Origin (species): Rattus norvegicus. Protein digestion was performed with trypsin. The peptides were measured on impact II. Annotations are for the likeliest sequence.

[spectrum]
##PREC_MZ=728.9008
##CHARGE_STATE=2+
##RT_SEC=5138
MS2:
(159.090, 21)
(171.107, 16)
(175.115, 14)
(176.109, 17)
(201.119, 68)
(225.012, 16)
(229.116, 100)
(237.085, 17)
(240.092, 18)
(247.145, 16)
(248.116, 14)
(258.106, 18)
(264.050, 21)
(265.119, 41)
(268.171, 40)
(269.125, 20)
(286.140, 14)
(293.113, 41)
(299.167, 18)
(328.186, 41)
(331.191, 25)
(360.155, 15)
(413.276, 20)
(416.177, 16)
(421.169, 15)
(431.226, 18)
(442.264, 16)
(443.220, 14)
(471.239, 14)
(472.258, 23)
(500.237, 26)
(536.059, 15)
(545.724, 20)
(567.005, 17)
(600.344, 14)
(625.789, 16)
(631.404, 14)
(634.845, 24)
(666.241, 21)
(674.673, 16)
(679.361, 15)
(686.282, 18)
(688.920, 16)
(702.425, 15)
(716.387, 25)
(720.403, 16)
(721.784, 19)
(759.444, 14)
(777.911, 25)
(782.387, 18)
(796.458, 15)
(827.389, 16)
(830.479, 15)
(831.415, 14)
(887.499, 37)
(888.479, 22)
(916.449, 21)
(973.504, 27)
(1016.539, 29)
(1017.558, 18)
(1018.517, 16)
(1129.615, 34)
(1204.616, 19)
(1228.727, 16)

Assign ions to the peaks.
759.444 [y6+] | 887.499 [y7+ +Q] | 1016.539 [y8+ +E] | 1129.615 [y9+ +L] | 679.361 [y11++ +EV] | 229.116 [b2+ +VE] | 328.186 [b3+ +V] | 201.119 [a2+] | 720.403 [precursor-NH3++] | 500.237 [internal LEQE] | 159.090 [immonium W]

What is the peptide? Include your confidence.
VEVLEQELAWLK
Match probability: 0.99

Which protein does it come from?
Ethanolamine kinase 2 (Etnk2, D3ZRW8), residues 221 to 232.

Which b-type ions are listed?
b2 and b3.